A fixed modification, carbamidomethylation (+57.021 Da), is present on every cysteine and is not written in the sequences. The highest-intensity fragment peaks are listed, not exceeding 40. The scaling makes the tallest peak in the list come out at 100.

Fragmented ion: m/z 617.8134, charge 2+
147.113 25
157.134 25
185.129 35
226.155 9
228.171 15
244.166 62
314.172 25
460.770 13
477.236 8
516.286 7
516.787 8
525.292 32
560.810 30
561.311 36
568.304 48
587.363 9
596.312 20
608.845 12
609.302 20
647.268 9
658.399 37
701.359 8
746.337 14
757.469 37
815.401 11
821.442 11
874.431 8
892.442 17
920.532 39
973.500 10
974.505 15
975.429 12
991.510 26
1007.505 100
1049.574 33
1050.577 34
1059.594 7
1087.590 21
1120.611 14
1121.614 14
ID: unassigned

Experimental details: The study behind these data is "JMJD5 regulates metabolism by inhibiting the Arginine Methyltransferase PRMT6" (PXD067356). Species listed for the study: Homo sapiens and Mus musculus. Sample details: genotype: JMJD5 catalytically dead mutant. Proteins were subjected to digestion with trypsin. Note that the data were acquired on Orbitrap Fusion Lumos with HCD fragmentation.